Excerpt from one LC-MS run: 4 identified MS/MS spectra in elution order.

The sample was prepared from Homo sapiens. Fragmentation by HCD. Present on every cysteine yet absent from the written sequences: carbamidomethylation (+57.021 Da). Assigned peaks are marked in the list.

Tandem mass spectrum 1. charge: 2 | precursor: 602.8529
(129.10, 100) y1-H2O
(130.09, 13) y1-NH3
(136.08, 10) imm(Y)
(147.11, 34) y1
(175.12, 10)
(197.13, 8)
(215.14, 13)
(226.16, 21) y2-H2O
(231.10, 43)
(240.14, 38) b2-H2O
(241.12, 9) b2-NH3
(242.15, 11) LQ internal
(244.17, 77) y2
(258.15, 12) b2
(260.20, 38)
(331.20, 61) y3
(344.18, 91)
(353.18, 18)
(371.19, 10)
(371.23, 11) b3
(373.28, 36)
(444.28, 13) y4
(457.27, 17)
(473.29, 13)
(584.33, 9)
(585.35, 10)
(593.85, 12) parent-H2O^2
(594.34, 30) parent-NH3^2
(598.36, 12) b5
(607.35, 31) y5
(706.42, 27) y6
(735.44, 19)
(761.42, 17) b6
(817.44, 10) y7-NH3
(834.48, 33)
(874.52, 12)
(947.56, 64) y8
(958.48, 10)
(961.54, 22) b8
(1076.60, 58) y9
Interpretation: KELQVYISPK
Est. probability: 0.99

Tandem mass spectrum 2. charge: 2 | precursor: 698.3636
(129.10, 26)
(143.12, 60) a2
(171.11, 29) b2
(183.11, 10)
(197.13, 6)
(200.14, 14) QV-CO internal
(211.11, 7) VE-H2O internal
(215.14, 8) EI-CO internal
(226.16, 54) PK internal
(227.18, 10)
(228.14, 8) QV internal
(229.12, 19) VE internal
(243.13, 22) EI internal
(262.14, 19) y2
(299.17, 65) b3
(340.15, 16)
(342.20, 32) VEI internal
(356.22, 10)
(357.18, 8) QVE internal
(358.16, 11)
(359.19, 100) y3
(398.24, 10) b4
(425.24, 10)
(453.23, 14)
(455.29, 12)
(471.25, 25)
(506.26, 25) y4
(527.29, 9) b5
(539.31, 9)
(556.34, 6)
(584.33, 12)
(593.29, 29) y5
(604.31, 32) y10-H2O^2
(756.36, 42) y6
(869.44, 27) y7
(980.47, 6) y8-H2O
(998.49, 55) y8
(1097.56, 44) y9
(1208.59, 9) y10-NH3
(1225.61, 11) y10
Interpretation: GIQVEIYSFPKD
Est. probability: 0.99

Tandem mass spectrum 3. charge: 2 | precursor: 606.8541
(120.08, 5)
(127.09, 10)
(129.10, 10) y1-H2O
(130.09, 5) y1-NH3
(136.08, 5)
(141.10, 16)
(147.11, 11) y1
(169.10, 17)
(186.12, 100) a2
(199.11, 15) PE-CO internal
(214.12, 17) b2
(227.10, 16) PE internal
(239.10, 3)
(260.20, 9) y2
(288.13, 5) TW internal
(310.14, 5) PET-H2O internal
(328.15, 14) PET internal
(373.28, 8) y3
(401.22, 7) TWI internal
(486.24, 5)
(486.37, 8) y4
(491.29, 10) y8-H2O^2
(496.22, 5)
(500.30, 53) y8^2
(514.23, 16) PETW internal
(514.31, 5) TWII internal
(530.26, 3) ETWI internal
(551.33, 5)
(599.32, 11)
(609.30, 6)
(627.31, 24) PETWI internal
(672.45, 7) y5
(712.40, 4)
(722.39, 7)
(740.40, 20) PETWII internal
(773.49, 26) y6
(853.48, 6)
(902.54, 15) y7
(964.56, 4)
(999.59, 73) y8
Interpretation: NVPETWIILK
Est. probability: 0.99

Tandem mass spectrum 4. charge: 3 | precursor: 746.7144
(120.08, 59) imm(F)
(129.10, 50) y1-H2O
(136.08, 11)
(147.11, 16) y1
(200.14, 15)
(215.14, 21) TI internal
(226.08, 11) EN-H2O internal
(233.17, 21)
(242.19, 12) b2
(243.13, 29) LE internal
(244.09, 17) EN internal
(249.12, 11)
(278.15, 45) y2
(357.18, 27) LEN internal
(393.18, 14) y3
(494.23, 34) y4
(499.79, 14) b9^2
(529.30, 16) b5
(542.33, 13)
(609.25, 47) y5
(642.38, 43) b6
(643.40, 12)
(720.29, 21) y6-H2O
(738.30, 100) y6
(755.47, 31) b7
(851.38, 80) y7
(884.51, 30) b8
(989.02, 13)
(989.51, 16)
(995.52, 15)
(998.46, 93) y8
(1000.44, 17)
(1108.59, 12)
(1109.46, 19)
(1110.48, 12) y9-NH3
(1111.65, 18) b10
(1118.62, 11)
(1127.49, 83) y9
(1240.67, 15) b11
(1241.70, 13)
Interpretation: LKGETILENIEFLEDTDMK
Est. probability: 0.99